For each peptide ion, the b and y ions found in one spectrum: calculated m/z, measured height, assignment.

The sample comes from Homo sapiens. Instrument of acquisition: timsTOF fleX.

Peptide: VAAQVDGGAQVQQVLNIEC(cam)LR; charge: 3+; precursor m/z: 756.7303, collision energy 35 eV
-----
769.384 | 146 b(9)
804.403 | 549 y(6)
897.442 | 476 b(10)
900.457 | 646 y(16)²⁺
917.487 | 780 y(7)
949.991 | 573 y(17)²⁺
996.511 | 1000 b(11)
1014.021 | 305 y(18)²⁺
1016.556 | 951 y(8)
1085.058 | 415 y(20)²⁺
1124.569 | 378 b(12)
1144.614 | 768 y(9)
-----

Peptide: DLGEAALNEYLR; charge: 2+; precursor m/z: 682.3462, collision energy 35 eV
-----
807.436 | 316 y(6)
878.473 | 232 y(7)
949.510 | 853 y(8)
1078.553 | 1000 y(9)
1135.574 | 547 y(10)
-----

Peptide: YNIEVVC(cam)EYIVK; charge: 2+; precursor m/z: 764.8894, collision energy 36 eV
-----
811.402 | 328 y(6)
878.408 | 185 b(7)
910.470 | 689 y(7)
1007.450 | 244 b(8)
1009.539 | 1000 y(8)
1138.581 | 647 y(9)
1365.708 | 177 y(11)
-----

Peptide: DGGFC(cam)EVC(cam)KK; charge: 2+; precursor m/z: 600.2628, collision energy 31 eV
-----
537.176 | 652 b(5)
765.287 | 391 b(7)
823.380 | 1000 y(6)
925.318 | 145 b(8)
970.448 | 725 y(7)
1027.470 | 913 y(8)
1053.413 | 391 b(9)
1084.491 | 913 y(9)
-----

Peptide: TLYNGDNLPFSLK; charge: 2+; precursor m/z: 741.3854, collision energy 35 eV
-----
891.421 | 1000 b(8)
933.504 | 295 y(8)
990.525 | 614 y(9)
1104.568 | 500 y(10)
1135.542 | 625 b(10)
-----

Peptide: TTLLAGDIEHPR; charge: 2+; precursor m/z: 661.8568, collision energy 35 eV
-----
823.406 | 182 y(7)
894.443 | 924 y(8)
914.483 | 333 b(9)
1007.527 | 1000 y(9)
1051.542 | 409 b(10)
1120.611 | 500 y(10)
-----

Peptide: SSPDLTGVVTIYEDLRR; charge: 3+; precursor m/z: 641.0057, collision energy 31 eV
-----
711.391 | 180 y(12)²⁺
767.933 | 639 y(13)²⁺
873.949 | 1000 b(16)²⁺
873.973 | 574 y(15)²⁺
1065.569 | 361 y(8)
-----

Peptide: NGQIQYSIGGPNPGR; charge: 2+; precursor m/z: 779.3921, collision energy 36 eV
-----
704.336 | 438 b(6)
854.448 | 667 y(9)
904.452 | 860 b(8)
1017.511 | 1000 y(10)
1018.495 | 421 b(10)
-----

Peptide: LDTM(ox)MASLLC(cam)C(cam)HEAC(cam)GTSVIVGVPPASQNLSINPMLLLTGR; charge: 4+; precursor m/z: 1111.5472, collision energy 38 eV
-----
879.395 | 219 b(8)
900.534 | 105 y(8)
961.530 | 1000 y(18)²⁺
984.393 | 628 b(17)²⁺
1011.064 | 505 y(19)²⁺
1014.576 | 419 y(9)
1039.575 | 295 y(20)²⁺
1077.443 | 248 b(19)²⁺
1127.661 | 390 y(10)
1145.651 | 371 y(22)²⁺
1214.693 | 200 y(11)
1289.225 | 467 y(25)²⁺
1327.777 | 962 y(12)
-----

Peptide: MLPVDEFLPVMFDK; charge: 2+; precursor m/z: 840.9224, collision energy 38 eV
-----
832.391 | 523 b(7)
849.454 | 545 y(7)
945.475 | 909 b(8)
996.522 | 1000 y(8)
1125.565 | 750 y(9)
1240.592 | 1000 y(10)
-----

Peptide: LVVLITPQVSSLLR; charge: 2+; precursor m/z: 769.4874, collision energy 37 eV
-----
639.444 | 193 b(6)
899.531 | 449 y(8)
963.624 | 59 b(9)
1000.579 | 1000 y(9)
1113.663 | 332 y(10)
-----

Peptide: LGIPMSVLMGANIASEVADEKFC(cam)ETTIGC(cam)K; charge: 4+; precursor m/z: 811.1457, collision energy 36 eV
-----
686.815 | 58 y(11)²⁺
811.475 | 27 b(8)
829.382 | 42 y(14)²⁺
893.903 | 77 y(15)²⁺
937.419 | 213 y(16)²⁺
942.515 | 108 b(9)
968.418 | 76 y(8)
972.938 | 1000 y(17)²⁺
999.537 | 101 b(10)
1029.479 | 149 y(18)²⁺
1070.574 | 51 b(11)
1086.501 | 86 y(19)²⁺
1115.486 | 31 y(9)
1184.617 | 66 b(12)
1217.594 | 136 b(23)²⁺
1243.581 | 66 y(10)
1368.738 | 14 b(14)
-----